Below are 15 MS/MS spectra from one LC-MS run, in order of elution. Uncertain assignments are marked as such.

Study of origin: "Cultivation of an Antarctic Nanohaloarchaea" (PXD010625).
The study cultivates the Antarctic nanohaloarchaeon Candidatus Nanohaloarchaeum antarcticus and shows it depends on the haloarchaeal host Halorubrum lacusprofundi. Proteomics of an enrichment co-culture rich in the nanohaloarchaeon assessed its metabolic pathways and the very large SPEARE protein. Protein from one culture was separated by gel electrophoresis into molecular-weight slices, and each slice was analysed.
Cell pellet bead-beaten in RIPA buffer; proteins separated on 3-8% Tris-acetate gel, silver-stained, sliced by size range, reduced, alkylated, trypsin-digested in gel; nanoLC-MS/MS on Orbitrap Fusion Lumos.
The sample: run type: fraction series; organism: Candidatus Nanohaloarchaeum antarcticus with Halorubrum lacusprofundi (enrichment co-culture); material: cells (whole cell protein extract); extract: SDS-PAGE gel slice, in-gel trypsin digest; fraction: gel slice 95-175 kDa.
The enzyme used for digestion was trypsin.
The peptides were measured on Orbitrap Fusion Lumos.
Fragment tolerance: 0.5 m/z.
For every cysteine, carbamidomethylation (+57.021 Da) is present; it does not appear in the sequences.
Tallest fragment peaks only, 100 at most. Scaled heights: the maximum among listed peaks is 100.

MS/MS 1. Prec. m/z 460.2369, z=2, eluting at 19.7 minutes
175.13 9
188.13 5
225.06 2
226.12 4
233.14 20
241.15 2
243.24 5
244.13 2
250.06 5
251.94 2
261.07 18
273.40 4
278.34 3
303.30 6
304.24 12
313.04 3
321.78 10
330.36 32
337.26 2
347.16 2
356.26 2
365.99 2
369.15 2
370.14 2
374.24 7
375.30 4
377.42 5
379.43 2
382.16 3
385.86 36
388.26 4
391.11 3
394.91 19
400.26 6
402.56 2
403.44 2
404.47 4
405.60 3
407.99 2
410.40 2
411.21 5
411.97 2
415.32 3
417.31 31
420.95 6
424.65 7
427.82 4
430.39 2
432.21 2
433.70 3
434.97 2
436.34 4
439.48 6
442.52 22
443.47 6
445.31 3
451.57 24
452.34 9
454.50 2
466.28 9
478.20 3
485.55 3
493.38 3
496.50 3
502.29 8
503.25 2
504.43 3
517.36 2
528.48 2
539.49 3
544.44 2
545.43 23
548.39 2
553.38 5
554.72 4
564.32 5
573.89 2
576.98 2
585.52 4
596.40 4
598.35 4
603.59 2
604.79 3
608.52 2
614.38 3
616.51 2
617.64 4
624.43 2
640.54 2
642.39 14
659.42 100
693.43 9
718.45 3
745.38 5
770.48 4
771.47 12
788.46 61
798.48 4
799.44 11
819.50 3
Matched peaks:
- 175.13: y1 +R
- 375.30: y3 +VT
- 659.42: y6 +LGN
- 330.36: y6(2+)
- 788.46: y7 +E
- 394.91: y7(2+)
- 261.07: b2 +ME
- 374.24: b3 +L
- 745.38: b7
- 642.39: y6-NH3
- 770.48: y7-H2O
- 771.47: y7-NH3
- 385.86: y7-H2O(2+)
- 356.26: b3-H2O
- 233.14: a2
- 451.57: precursor-H2O(2+)
Putative peptide: MELGNVTR
Estimated probability: 40%
Runners-up: another sequence or form (confidence 60%)

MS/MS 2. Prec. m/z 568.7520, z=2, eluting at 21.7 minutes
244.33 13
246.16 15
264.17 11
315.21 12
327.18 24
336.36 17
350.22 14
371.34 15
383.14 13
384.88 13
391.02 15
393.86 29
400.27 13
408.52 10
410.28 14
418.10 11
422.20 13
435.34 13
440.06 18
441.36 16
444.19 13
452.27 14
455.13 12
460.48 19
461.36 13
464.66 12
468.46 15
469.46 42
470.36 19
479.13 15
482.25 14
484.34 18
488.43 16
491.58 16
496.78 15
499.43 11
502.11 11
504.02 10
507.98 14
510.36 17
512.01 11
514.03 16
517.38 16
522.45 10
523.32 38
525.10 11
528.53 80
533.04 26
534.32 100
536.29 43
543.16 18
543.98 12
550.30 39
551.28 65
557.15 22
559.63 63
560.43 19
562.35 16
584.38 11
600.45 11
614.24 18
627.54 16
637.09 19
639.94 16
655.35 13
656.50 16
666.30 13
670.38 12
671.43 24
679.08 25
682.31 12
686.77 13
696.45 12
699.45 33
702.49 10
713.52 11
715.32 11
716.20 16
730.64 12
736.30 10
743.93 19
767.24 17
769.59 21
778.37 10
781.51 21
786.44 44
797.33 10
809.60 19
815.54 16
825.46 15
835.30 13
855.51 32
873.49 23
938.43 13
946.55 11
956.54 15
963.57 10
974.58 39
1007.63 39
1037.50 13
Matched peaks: nothing assigned
Putative peptide: no confident match

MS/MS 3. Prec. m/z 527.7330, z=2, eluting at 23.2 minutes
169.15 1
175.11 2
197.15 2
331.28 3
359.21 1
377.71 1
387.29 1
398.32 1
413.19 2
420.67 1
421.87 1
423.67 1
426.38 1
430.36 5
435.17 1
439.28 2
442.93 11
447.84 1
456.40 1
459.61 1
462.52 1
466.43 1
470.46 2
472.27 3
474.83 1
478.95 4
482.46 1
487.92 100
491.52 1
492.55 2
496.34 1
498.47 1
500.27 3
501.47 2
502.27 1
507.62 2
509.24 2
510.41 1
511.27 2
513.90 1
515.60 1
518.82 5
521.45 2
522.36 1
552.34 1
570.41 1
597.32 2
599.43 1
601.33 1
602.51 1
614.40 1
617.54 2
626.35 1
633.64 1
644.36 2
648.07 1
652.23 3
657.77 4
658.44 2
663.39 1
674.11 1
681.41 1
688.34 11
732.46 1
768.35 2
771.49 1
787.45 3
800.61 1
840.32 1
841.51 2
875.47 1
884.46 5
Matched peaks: nothing assigned
Putative peptide: none found

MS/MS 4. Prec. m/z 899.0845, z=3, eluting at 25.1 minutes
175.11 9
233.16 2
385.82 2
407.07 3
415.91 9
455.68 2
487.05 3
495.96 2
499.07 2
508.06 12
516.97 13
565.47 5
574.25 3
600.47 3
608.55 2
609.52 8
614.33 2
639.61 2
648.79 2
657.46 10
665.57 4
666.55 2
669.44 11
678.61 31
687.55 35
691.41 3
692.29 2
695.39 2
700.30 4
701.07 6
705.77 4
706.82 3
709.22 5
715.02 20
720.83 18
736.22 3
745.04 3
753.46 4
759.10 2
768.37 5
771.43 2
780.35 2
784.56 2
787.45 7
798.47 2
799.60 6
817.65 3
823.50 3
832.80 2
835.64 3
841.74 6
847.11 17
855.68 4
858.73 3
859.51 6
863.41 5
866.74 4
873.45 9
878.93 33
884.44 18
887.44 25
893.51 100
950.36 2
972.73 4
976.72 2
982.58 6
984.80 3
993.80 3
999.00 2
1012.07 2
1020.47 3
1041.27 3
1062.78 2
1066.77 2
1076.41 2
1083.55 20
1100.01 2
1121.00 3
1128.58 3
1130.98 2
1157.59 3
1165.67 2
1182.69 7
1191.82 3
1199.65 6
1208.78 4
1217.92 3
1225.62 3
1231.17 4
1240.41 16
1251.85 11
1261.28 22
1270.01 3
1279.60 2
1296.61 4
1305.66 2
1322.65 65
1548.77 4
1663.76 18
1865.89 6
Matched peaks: nothing assigned
Putative peptide: no peptide assigned

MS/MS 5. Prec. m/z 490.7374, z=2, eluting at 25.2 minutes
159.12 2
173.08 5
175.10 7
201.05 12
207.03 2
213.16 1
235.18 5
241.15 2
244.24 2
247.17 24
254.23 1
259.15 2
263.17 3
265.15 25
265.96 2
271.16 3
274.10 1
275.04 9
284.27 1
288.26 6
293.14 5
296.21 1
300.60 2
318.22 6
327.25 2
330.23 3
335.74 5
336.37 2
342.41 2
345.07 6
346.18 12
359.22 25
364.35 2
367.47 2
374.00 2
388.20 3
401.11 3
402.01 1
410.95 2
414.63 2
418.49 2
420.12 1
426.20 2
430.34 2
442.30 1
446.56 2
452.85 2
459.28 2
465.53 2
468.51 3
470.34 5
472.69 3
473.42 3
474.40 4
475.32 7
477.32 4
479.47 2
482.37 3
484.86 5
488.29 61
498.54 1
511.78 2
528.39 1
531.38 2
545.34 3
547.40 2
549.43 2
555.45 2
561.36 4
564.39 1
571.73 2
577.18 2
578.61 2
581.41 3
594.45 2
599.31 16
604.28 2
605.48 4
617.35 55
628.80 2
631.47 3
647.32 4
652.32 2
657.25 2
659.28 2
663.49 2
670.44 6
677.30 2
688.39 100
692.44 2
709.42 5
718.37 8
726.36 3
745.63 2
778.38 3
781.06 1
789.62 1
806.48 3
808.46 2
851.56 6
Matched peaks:
- 175.10: y1 +R
- 288.26: y2 +L
- 359.22: y3 +A
- 488.29: y4 +E
- 617.35: y5 +E
- 688.39: y6 +A
- 293.14: b2 +EY
- 806.48: b7
- 271.16: y2-NH3
- 470.34: y4-H2O
- 599.31: y5-H2O
- 670.44: y6-H2O
- 275.04: b2-H2O
- 346.18: b3-H2O
- 604.28: b5-H2O
- 265.15: a2
- 778.38: a7
Putative peptide: EYAEEALR
Estimated probability: 95%
Molecular formula: C42H65N11O16 | Precursor error: -0.8 ppm | Cleavages seen: 6 of 7 | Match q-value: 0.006

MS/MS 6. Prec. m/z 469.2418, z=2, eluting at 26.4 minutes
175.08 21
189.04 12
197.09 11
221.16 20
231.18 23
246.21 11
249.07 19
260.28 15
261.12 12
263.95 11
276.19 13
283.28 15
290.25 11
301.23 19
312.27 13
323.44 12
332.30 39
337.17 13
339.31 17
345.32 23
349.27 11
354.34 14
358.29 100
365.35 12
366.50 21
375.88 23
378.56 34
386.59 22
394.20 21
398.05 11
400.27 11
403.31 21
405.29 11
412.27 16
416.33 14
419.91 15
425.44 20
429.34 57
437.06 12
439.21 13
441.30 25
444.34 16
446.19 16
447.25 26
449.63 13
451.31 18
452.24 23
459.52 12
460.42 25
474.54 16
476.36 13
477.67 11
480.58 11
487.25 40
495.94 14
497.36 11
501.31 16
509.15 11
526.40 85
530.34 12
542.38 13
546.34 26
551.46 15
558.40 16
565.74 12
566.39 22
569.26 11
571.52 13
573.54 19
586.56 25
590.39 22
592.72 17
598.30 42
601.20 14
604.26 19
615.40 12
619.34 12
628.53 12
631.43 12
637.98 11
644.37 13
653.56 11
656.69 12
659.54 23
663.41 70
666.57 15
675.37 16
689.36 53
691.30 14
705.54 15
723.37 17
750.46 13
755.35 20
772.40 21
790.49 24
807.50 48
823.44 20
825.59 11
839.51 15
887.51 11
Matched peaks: nothing assigned
Putative peptide: no reliable match

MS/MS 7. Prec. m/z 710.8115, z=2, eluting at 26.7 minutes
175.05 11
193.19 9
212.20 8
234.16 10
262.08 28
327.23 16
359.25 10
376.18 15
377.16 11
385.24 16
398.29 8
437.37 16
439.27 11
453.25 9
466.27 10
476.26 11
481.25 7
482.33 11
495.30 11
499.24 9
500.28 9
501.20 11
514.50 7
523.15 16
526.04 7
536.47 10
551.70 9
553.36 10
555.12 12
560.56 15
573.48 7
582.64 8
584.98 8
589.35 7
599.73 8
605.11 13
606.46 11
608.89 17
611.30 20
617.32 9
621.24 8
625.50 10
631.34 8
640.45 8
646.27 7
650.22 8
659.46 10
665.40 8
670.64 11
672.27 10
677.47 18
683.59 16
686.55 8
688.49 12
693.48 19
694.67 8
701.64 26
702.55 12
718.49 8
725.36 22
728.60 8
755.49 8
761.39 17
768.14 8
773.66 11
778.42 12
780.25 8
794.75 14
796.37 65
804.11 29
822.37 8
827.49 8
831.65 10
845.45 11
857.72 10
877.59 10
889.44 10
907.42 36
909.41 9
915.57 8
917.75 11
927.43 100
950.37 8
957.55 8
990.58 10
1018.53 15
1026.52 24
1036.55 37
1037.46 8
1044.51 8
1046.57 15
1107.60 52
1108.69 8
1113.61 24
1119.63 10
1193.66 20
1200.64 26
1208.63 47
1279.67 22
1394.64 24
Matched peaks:
- 175.05: y1 +R
- 439.27: y3 +TY
- 611.30: y5 +GD
- 725.36: y6 +N
- 796.37: y7 +A
- 927.43: y8 +M
- 1026.52: y9 +V
- 1113.61: y10 +S
- 1200.64: y11 +S
- 778.42: y7-H2O
- 909.41: y8-H2O
- 476.26: b5-H2O
- 193.19: a2
- 466.27: a5
Putative peptide: GYSSVMANGDTYR
Estimated probability: 99%
Molecular formula: C59H89N17O22S | Precursor error: -0.3 ppm | Cleavages seen: 9 of 12 | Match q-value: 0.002

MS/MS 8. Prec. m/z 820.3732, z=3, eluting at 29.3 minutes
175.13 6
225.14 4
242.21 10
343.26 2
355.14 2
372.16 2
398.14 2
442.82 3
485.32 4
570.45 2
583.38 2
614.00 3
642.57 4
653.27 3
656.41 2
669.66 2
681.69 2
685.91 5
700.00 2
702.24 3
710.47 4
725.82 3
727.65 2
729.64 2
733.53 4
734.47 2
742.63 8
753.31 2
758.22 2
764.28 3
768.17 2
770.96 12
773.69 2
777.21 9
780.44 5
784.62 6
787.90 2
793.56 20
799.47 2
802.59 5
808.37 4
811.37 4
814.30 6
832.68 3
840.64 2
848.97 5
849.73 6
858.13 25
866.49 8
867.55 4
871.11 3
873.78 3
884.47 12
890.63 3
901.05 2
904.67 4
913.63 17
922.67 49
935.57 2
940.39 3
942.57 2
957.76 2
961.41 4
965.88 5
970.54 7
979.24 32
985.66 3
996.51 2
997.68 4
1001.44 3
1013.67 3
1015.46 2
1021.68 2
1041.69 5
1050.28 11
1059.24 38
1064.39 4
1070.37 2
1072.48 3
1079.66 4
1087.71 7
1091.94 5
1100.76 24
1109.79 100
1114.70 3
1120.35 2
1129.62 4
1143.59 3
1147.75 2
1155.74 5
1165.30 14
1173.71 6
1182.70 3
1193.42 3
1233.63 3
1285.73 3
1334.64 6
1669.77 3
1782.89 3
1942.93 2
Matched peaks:
- 175.13: y1 +R
- 884.47: y6
- 642.57: y9(2+) +HFD
- 685.91: y10(2+) +S
- 793.56: y12(2+) +TN
- 858.13: y13(2+) +E
- 922.67: y14(2+) +E
- 979.24: y15(2+) +I
- 1059.24: y16(2+) +C
- 1109.79: y17(2+) +T
- 1173.71: y18(2+) +Q
- 242.21: b2 +LQ
- 343.26: b3 +T
- 866.49: y6-H2O
- 1129.62: y8-NH3
- 913.63: y14-H2O(2+)
- 1100.76: y17-H2O(2+)
- 1165.30: y18-NH3(2+)
- 225.14: b2-NH3
- 485.32: b4-H2O
- 1050.28: y16-H2O(2+) or y16-NH3(2+)
- 867.55: y6-H2O+i
Putative peptide: LQTCIEETNSHFDQYRFDR
Estimated probability: 99%
Molecular formula: C105H155N31O36S | Precursor error: +0.2 ppm | Cleavages seen: 11 of 18 | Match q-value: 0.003

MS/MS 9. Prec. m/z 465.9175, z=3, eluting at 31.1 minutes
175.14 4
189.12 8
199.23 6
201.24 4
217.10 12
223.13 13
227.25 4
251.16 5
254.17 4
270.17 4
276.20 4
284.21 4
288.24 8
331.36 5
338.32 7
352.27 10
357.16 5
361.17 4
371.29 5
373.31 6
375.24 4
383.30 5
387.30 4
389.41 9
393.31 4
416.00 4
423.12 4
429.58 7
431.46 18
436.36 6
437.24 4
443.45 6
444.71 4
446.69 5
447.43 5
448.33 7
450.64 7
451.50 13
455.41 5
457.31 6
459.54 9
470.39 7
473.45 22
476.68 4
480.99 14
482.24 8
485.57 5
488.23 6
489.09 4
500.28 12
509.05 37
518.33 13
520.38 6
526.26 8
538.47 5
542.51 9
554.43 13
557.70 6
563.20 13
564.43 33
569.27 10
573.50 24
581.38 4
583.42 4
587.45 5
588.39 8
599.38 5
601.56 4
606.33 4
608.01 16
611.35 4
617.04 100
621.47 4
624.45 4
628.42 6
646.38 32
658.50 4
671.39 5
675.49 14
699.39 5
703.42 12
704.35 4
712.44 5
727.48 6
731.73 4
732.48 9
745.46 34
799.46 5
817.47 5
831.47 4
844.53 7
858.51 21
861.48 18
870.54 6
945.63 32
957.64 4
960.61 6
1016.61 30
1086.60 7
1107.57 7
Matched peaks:
- 276.20: y2 +EK
- 518.33: y4 +EL
- 646.38: y5 +K
- 745.46: y6 +V
- 373.31: y6(2+)
- 858.51: y7 +L
- 945.63: y8 +S
- 473.45: y8(2+)
- 1016.61: y9 +A
- 509.05: y9(2+)
- 573.50: y10(2+) +E
- 617.04: y11(2+) +S
- 251.16: b2 +YS
- 371.29: y3-H2O
- 628.42: y5-H2O
- 564.43: y10-H2O(2+)
- 608.01: y11-H2O(2+)
- 861.48: b8-NH3
- 223.13: a2
Putative peptide: YSEASLVKELEK
Estimated probability: 99%
Molecular formula: C62H102N14O22 | Precursor error: +1.0 ppm | Cleavages seen: 9 of 11 | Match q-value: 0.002

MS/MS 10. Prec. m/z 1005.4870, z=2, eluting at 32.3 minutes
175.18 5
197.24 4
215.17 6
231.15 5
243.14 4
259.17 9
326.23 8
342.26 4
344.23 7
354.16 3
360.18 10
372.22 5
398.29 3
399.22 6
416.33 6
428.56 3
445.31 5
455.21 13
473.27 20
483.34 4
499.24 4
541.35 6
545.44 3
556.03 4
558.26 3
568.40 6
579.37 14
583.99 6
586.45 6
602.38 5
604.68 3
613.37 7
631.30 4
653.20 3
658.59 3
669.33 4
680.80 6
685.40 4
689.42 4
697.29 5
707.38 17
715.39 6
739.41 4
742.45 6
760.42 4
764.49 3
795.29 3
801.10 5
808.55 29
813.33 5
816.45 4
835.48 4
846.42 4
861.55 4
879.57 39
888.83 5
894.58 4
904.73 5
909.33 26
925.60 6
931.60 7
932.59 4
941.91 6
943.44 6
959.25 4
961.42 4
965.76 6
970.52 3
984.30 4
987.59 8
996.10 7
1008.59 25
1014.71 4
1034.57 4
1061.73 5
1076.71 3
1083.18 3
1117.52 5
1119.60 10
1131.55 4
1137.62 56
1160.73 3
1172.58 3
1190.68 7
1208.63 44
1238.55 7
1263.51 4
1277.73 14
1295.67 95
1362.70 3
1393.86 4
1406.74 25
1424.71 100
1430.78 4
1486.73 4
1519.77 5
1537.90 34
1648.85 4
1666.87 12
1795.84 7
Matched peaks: nothing assigned
Putative peptide: no peptide assigned

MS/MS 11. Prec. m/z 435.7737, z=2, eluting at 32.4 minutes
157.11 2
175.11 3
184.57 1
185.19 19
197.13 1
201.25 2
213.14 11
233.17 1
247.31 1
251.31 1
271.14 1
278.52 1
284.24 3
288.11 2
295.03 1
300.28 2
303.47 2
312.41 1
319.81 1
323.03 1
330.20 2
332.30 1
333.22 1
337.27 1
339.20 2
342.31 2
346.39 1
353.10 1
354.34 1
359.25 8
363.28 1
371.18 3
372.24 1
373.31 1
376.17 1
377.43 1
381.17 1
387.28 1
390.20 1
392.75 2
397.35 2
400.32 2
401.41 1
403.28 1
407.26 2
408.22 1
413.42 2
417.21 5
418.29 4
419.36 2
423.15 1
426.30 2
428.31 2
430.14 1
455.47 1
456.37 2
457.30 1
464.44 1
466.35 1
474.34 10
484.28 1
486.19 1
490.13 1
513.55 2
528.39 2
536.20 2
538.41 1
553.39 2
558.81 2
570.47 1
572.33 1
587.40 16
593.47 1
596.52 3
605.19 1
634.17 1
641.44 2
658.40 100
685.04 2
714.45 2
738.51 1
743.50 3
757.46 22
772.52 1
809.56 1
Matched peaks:
- 175.11: y1 +R
- 359.25: y3 +AL
- 474.34: y4 +D
- 587.40: y5 +L
- 658.40: y6 +A
- 757.46: y7 +V
- 213.14: b2 +IV
- 284.24: b3 +A
- 342.31: y3-NH3
- 641.44: y6-NH3
- 185.19: a2
Putative peptide: IVALDALR
Estimated probability: 98%
Molecular formula: C39H71N11O11 | Precursor error: -0.7 ppm | Cleavages seen: 6 of 7 | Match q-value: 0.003

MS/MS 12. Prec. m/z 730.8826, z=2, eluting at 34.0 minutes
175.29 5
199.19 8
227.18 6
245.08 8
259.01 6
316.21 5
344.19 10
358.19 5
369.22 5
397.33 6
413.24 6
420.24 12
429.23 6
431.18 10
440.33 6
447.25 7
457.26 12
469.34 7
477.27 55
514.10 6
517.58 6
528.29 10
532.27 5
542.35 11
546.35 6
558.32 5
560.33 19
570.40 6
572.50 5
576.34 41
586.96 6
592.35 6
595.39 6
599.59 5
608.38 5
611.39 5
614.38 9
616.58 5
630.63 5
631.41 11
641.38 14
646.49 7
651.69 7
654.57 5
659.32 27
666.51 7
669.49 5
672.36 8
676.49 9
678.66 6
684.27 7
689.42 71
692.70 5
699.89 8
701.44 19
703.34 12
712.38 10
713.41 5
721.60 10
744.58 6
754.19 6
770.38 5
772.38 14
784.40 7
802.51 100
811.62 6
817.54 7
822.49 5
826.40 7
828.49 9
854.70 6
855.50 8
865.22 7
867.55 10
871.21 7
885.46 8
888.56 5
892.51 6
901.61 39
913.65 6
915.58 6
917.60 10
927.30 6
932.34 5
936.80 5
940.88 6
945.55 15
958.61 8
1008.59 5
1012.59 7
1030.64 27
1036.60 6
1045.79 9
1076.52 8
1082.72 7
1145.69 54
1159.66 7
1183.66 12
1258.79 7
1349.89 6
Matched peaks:
- 420.24: y4
- 477.27: y5 +G
- 576.34: y6 +V
- 689.42: y7 +L
- 802.51: y8 +I
- 901.61: y9 +V
- 1030.64: y10 +E
- 1145.69: y11 +D
- 1258.79: y12 +I
- 316.21: b3 +SDI
- 431.18: b4 +D
- 560.33: b5 +E
- 659.32: b6 +V
- 772.38: b7 +I
- 885.46: b8 +L
- 558.32: y6-H2O
- 672.36: y7-NH3
- 784.40: y8-H2O
- 1012.59: y10-H2O
- 413.24: b4-H2O
- 542.35: b5-H2O
- 641.38: b6-H2O
- 867.55: b8-H2O
- 532.27: a5
- 631.41: a6
Putative peptide: SDIDEVILVGGSTR
Estimated probability: 99%
Molecular formula: C61H105N17O24 | Precursor error: -0.8 ppm | Cleavages seen: 9 of 13 | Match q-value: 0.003

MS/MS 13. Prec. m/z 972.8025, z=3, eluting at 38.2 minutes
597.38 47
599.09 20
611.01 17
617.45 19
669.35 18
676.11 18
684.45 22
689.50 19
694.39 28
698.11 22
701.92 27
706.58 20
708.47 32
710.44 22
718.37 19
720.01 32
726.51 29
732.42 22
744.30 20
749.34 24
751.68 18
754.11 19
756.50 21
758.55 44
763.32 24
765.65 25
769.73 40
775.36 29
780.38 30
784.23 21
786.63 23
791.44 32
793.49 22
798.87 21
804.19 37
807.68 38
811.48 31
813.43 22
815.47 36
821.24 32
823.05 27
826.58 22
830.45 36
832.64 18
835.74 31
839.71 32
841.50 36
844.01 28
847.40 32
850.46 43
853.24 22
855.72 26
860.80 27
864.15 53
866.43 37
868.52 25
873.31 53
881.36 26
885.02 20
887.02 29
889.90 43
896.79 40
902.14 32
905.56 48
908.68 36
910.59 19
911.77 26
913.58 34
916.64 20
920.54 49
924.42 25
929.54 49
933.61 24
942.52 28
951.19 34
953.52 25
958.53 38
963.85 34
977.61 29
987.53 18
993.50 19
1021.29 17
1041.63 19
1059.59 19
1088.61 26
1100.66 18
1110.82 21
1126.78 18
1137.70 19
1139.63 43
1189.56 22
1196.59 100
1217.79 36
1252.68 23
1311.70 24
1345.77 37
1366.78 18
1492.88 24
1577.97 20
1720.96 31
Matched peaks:
- 597.38: y5
- 726.51: y6 +E
- 841.50: y7 +D
- 1196.59: y10 +PEE
- 599.09: y10(2+)
- 1311.70: y11 +D
- 786.63: y13(2+) +FI
- 850.46: y14(2+) +Q
- 1088.61: b9
- 1217.79: b10 +E
- 1345.77: b11 +Q
- 1492.88: b12 +F
- 1720.96: b14 +ID
- 953.52: y8-NH3
- 958.53: b8-NH3
Putative peptide: LREFTQAELEQFIDPEEDEPPLDR
Estimated probability: 90%
Molecular formula: C128H194N32O46 | Precursor error: +1.1 ppm | Cleavages seen: 9 of 23 | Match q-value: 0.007

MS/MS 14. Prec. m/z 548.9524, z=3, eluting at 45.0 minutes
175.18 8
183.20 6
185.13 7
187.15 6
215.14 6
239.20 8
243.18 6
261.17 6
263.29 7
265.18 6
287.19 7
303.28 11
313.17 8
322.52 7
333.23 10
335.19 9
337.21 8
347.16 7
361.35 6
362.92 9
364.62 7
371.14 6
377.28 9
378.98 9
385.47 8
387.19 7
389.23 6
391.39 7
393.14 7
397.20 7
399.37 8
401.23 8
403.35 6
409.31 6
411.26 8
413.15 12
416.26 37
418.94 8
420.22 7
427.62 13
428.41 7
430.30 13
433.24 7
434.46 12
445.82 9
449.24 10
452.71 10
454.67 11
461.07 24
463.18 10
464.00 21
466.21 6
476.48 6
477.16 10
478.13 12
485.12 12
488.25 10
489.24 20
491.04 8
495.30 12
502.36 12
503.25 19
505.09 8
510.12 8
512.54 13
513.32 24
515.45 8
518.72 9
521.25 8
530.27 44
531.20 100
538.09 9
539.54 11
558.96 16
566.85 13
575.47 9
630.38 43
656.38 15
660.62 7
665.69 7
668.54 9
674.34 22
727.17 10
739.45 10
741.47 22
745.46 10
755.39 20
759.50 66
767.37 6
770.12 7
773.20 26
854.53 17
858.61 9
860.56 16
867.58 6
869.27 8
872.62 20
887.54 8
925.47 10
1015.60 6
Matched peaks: nothing assigned
Putative peptide: unknown

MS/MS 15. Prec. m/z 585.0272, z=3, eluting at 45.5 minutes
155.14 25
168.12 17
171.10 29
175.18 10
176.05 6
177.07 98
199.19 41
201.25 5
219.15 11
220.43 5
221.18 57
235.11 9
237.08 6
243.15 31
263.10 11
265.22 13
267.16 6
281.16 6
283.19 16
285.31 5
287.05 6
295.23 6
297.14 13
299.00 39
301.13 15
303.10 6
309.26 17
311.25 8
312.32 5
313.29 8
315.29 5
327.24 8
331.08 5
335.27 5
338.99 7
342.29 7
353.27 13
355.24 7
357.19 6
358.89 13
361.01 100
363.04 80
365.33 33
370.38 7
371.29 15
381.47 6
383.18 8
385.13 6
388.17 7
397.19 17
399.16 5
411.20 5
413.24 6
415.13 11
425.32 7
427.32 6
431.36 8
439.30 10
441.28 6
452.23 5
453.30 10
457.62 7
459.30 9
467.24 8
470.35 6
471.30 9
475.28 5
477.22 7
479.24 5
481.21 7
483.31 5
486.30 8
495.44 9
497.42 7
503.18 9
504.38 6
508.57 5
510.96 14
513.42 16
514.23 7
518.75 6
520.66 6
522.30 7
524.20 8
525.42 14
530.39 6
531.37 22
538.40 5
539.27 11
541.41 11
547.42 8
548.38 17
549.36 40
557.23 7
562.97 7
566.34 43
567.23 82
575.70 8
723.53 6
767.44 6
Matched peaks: nothing assigned
Putative peptide: unassigned